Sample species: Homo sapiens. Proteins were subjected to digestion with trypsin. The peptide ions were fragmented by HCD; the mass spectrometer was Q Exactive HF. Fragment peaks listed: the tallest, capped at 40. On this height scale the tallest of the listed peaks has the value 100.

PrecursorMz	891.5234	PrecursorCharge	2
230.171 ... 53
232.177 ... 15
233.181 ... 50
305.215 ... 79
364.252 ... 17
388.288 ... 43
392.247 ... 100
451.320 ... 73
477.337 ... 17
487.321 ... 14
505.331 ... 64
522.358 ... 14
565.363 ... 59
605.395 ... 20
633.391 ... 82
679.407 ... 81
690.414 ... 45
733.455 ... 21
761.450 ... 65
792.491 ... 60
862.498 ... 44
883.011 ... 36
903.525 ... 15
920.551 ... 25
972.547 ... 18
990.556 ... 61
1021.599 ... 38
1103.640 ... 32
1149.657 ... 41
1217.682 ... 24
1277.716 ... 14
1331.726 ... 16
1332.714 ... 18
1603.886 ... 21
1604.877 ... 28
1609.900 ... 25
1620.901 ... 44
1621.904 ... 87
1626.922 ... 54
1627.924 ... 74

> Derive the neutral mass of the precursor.
Mass (neutral) 1781.032 Da, computed as (m/z − 1.00728) × 2.

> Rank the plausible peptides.
(tmtpro)-SLQGATQLNNK(tmtpro), 99%

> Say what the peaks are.
cleaved tag = 305.215, a1 = 364.252, b1 = 392.247, y1 = 451.320, a2 = 477.337, b2-H2O = 487.321, b2 = 505.331, y2 = 565.363, a3 = 605.395, b3 = 633.391, y3 = 679.407, b4 = 690.414, a5 = 733.455, b5 = 761.450, y4 = 792.491, b6 = 862.498, precursor-NH3++ = 883.011, y5-NH3 = 903.525, y5 = 920.551, b7-H2O = 972.547, b7 = 990.556, y6 = 1021.599, b8 = 1103.640, y8 = 1149.657, b9 = 1217.682, y9 = 1277.716, b10 = 1331.726

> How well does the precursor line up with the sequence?
Computed m/z 891.5219, giving +1.7 ppm error.

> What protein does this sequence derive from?
Histone deacetylase 3 (HDAC3, O15379), residues 111 to 121.

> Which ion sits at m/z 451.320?
The ion at m/z 451.320 is y1, corresponding to the last residue (K), charge 1+.